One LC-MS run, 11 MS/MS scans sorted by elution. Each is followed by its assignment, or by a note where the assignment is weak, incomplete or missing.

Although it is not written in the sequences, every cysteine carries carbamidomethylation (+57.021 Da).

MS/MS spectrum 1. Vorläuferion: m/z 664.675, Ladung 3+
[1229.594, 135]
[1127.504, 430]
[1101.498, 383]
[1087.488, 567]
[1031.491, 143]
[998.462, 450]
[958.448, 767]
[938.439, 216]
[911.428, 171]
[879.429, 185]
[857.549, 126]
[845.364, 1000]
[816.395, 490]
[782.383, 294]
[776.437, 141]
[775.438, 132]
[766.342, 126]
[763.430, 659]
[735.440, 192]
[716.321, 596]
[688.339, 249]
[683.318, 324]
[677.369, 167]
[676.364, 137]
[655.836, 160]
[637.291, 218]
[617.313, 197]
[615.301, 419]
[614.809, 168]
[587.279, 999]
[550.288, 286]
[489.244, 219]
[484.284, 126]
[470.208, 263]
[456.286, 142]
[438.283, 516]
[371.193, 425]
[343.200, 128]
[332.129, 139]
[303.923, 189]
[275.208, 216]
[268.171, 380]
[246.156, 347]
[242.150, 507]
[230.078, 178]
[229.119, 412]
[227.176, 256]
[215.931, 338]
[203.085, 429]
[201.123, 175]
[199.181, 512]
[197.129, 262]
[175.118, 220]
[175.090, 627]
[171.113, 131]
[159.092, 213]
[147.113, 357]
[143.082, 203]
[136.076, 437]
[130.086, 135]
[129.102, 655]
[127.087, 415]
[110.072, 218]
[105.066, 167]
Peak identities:
mz,ion
175.118,y1
489.244,y4
688.339,y6
816.395,y8
1031.491,y10
1229.594,y12
615.301,y12^2+
438.283,b4
268.171,b5^2+
763.430,b7
617.313,b12^2+
371.193,y7-H2O^2+
735.440,a7
Shortlist:
#1 RAPLPPMPTSQGAAQGQER (99%)

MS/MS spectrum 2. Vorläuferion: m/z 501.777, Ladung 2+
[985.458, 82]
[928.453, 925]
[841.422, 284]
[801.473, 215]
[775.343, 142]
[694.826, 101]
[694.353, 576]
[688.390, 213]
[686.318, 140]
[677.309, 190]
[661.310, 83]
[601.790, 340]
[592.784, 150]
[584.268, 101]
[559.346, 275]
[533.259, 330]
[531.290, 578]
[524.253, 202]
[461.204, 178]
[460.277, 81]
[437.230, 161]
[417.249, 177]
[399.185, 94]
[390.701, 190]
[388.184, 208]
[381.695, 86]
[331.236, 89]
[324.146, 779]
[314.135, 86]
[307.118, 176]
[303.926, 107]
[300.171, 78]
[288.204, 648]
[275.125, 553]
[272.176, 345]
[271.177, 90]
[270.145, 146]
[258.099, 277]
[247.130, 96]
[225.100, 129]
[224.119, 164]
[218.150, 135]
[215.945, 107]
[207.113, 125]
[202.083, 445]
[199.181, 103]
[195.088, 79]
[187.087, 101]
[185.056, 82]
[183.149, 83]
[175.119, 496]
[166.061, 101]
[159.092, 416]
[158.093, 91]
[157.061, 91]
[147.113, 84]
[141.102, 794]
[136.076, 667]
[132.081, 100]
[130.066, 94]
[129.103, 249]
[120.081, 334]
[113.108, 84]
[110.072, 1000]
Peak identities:
mz,ion
147.113,y1
218.150,y2
331.236,y3
460.277,y4
559.346,y5
688.390,y6
801.473,y7
202.083,b2
129.103,y1-H2O
185.056,b2-NH3
Shortlist:
#1 SNLEVEIAK (90%)
Likely co-fragmented peptide: IWHHSFYNELR (3+, m/z 501.25): y1 175.119, y2 288.204, b2 300.171, y3 417.249, b3 437.230, y4 531.290, y5 694.353, y6 841.422, y7 928.453

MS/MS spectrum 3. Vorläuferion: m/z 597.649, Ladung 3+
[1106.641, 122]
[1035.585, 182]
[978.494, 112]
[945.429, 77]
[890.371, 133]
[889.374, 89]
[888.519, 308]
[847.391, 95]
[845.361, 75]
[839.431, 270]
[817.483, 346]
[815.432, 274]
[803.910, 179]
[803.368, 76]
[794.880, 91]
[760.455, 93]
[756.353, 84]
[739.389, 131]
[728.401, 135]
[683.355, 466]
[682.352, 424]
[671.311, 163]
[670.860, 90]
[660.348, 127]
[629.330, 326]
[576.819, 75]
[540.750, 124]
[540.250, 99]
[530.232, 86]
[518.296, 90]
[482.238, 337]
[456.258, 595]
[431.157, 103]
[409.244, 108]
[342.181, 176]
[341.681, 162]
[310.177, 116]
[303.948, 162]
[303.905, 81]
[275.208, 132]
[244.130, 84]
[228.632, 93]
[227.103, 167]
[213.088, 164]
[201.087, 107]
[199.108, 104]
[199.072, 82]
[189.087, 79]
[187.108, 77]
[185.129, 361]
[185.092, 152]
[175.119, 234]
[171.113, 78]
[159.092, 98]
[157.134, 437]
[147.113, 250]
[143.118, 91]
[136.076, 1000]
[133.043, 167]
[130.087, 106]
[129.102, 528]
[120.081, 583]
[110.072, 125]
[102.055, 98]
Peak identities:
mz,ion
147.113,y1
275.208,y2
760.455,y7
817.483,y8
409.244,y8^2+
888.519,y9
1035.585,y10
518.296,y10^2+
739.389,y15^2+
803.910,y16^2+
839.431,y17^2+
185.129,b2
756.353,b8
129.102,y1-H2O
130.087,y1-NH3
157.134,a2
102.055,imm(E)
120.081,imm(F)
Shortlist:
#1 IAEENGAAFAGGTDLVKK (99%)

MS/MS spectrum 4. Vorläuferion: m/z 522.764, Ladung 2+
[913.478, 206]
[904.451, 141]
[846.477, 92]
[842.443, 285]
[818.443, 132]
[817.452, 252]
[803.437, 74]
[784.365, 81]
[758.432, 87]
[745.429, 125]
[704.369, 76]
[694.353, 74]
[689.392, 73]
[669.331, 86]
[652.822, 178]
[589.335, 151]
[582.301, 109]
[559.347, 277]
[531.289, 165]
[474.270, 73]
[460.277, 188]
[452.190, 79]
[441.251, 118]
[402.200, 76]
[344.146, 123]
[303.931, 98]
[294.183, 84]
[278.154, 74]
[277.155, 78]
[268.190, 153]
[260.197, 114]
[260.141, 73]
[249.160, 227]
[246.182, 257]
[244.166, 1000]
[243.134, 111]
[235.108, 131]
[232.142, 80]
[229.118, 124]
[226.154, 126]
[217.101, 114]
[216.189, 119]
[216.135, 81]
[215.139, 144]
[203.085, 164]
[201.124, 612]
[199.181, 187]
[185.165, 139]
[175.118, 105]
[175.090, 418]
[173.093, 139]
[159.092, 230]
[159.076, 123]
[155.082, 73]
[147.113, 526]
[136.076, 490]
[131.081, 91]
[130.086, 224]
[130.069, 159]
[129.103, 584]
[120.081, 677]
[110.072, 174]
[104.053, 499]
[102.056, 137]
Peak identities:
mz,ion
147.113,y1
294.183,y2
441.251,y3
842.443,y7
913.478,y8
203.085,b2
129.103,y1-H2O
130.086,y1-NH3
277.155,y2-NH3
175.090,a2
402.200,int. STNV
104.053,imm(M)
120.081,imm(F)
Shortlist:
#1 MASTNVFFK (99%)

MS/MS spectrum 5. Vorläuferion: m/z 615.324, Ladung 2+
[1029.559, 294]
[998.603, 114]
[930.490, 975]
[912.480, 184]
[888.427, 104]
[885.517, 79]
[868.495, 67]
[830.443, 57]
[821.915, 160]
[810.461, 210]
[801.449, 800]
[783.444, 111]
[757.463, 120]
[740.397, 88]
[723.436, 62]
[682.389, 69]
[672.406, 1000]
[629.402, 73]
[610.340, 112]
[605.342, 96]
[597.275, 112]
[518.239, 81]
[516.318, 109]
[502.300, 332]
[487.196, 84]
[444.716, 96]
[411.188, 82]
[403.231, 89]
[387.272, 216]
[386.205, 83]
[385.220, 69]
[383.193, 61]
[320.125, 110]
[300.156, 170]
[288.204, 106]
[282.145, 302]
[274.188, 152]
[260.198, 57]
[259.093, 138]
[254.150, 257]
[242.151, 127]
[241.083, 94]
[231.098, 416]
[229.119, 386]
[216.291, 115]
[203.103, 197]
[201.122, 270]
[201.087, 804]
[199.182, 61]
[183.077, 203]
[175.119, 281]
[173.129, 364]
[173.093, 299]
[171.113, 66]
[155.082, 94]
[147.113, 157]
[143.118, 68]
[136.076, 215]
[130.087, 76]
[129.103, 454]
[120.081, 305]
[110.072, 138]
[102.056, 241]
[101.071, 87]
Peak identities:
mz,ion
175.119,y1
274.188,y2
387.272,y3
502.300,y4
672.406,y6
801.449,y7
930.490,y8
1029.559,y9
201.087,b2
300.156,b3
783.444,y7-H2O
912.480,y8-H2O
183.077,b2-H2O
282.145,b3-H2O
411.188,b4-H2O
102.056,a1
173.093,a2
143.118,int. AV-CO
171.113,int. AV
201.122,int. VE-CO
229.119,int. VE
231.098,int. EE-CO
241.083,int. EE-H2O
259.093,int. EE
Shortlist:
#1 EAVEEGLDIVR (99%)

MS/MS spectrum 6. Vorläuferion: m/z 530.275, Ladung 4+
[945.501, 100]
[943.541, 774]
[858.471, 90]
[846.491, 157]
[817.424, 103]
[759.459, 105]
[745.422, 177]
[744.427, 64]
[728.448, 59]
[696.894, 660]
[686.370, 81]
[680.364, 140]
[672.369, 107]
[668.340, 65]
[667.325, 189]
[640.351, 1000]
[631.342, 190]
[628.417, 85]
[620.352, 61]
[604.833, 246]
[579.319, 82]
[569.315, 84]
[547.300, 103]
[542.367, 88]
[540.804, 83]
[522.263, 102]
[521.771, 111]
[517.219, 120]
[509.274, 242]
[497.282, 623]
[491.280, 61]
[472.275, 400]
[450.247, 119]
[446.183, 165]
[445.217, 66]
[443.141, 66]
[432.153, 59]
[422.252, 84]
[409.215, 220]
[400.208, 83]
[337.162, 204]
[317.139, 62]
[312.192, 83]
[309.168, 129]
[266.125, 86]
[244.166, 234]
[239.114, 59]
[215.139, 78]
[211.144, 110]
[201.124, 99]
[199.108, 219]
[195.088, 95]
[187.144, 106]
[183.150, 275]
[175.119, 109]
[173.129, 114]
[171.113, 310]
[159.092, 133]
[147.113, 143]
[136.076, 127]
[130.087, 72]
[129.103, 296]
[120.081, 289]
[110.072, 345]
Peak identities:
mz,ion
147.113,y1
244.166,y2
542.367,y5
728.448,y6
667.325,y11^2+
445.217,y11^3+
215.139,b2
686.370,b6
129.103,y1-H2O
130.087,y1-NH3
187.144,a2
136.076,imm(Y)
159.092,imm(W)
Shortlist:
#1 LTDDKLVPDDDYWGKIPK (90%)
Likely co-fragmented peptide: TPIAAGHPSMNLLLR (3+, m/z 530.97): y1 175.119, b2 199.108, b3 312.192, y5 628.417, y6 759.459, y7 846.491, y8 943.541

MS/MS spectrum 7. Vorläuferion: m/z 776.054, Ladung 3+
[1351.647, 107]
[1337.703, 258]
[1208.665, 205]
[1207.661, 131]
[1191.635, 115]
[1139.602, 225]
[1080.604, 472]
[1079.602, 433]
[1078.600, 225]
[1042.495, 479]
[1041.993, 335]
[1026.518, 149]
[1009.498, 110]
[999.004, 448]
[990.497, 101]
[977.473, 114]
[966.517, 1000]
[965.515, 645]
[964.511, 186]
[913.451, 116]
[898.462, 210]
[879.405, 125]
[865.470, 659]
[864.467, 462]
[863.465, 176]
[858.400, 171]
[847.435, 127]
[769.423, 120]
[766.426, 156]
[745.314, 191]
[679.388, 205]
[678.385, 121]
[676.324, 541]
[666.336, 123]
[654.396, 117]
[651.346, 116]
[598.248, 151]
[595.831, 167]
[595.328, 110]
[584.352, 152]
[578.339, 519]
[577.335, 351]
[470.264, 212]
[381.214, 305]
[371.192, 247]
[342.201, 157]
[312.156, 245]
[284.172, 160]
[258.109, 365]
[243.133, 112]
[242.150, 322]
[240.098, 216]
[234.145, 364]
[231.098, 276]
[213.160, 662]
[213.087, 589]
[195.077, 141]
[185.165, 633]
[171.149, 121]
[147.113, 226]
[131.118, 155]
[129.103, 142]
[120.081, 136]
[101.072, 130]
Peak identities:
mz,ion
147.113,y1
284.172,y2
654.396,y6
769.423,y7
898.462,y8
1026.518,y9
1139.602,y10
999.004,y17^2+
666.336,y17^3+
231.098,b2
129.103,y1-H2O
1009.498,y9-NH3
990.497,y17-NH3^2+
213.087,b2-H2O
312.156,b3-H2O
101.072,imm(Q)
120.081,imm(F)
Shortlist:
#1 ETVPENQEFILQEDGTLVHK (90%)

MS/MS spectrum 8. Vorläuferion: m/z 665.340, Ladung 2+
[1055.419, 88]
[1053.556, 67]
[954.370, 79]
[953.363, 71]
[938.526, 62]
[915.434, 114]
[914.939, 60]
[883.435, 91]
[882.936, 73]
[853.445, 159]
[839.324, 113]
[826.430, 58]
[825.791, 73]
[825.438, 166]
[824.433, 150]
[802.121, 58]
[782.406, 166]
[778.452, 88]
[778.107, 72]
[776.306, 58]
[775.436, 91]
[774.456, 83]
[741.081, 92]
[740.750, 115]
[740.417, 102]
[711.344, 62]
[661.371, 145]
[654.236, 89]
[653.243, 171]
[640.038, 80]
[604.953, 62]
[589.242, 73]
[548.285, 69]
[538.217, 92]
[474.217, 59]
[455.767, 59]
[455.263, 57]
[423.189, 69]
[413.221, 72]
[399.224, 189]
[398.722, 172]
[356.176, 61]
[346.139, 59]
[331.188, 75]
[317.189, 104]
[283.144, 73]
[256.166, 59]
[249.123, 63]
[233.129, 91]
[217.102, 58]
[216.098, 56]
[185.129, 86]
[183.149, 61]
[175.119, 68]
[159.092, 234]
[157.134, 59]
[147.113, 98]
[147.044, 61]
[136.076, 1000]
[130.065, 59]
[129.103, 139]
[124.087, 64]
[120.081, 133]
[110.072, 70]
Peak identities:
mz,ion
175.119,y1
782.406,y7
853.445,y8
1053.556,y10
346.139,b3-H2O
249.123,a2
110.072,imm(H)
120.081,imm(F)
159.092,imm(W)
Shortlist:
#1 EFSLAGGIWHGR (90%)

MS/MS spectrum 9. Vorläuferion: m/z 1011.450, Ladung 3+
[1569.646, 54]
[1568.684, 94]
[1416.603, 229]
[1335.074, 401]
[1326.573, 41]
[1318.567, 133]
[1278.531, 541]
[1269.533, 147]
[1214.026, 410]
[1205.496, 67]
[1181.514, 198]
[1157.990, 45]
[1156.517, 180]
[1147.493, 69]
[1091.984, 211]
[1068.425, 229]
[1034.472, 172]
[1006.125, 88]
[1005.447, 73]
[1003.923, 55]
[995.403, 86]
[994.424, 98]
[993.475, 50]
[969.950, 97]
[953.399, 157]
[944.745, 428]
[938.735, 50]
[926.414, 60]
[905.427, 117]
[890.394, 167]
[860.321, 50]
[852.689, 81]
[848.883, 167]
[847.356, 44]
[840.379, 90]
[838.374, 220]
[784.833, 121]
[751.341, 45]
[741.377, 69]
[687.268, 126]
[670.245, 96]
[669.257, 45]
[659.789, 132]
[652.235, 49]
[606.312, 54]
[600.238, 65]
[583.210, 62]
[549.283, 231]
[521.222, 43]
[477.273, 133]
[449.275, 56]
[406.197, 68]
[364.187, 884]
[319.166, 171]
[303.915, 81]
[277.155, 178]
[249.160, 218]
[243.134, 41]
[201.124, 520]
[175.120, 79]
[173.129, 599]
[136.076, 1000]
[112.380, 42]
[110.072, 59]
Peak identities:
mz,ion
175.120,y1
549.283,y4
751.341,y6
838.374,y7
953.399,y8
1068.425,y9
1181.514,y10
1318.567,y11
659.789,y11^2+
1568.684,y13
784.833,y13^2+
848.883,y14^2+
905.427,y15^2+
969.950,y16^2+
1034.472,y17^2+
1091.984,y18^2+
1156.517,y19^2+
1214.026,y20^2+
1278.531,y21^2+
1335.074,y22^2+
890.394,y22^3+
1416.603,y23^2+
944.745,y23^3+
201.124,b2
364.187,b3
477.273,b4
606.312,b5
926.414,b15^2+
840.379,y14-NH3^2+
1147.493,y19-H2O^2+
1269.533,y21-H2O^2+
1326.573,y22-NH3^2+
1205.496,b10-H2O
173.129,a2
449.275,a4
1005.447,parent-H2O^3+
243.134,int. LE
249.160,int. LY-CO
277.155,int. LY
406.197,int. YLE
521.222,int. YLED
110.072,imm(H)
136.076,imm(Y)
Shortlist:
#1 SLYLEDEDEEIKSYHLDDSSDTLCR (99%)

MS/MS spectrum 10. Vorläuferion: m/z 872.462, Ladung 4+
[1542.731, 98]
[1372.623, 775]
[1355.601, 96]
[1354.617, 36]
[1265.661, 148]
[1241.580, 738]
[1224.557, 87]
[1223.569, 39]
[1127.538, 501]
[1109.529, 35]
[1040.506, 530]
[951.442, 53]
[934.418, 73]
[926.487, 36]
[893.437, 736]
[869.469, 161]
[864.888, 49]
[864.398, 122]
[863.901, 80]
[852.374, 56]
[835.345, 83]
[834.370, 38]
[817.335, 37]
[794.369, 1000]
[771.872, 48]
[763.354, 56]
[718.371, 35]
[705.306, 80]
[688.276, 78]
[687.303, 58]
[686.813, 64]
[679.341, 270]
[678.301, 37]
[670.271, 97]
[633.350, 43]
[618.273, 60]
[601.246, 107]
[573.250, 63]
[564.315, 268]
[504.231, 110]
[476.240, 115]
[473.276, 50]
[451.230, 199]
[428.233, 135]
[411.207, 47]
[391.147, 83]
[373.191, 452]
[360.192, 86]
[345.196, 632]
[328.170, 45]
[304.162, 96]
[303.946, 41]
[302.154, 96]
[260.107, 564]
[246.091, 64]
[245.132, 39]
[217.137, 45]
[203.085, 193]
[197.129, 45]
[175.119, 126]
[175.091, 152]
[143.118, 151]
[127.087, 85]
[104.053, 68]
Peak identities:
mz,ion
175.119,y1
328.170,y6^2+
926.487,y9
1265.661,y12
869.469,y16^2+
245.132,b2
217.137,a2
104.053,imm(M)
Shortlist:
#1 MLVQDKTEVLNYTTIPVYLPEITIGAHQGSR (60%)
#2 another sequence or form (40%)

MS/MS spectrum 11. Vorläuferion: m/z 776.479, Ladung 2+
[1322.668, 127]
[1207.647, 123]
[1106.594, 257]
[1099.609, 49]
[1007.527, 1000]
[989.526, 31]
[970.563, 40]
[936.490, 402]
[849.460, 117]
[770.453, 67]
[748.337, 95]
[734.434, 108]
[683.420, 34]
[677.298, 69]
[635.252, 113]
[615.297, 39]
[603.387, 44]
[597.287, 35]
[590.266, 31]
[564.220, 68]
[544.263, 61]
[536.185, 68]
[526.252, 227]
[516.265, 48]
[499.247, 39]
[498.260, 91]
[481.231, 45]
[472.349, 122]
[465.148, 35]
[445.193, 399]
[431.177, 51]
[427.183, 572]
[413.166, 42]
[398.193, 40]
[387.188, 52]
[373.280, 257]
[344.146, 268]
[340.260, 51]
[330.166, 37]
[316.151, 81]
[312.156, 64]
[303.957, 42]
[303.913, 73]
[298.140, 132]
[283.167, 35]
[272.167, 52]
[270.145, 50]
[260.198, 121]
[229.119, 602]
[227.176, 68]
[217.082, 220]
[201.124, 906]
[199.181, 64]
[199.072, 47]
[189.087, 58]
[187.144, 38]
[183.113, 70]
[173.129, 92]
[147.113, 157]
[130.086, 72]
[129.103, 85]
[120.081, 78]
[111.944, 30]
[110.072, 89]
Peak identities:
mz,ion
683.420,y6
770.453,y7
970.563,y9
1099.609,y10
227.176,b2
340.260,b3
199.181,a2
Shortlist:
#1 LLLLESISGLLQPR (90%)
Likely co-fragmented peptide: DLDTVASDMMVLLK (2+, m/z 775.89): y1 147.113, b2 229.119, y2 260.198, b3 344.146, y3 373.280, b4 445.193, y4 472.349, b5 544.263, y5 603.387, b6 615.297, y6 734.434, y7 849.460, y8 936.490, y9 1007.527, y10 1106.594, y11 1207.647, y12 1322.668

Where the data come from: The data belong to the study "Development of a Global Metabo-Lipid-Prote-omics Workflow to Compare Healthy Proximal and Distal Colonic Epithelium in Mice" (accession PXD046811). Sample species: Mus musculus. Recorded for this sample: genotype: wild type; health: healthy. The digestion used trypsin. Setup: Q Exactive HF-X, HCD.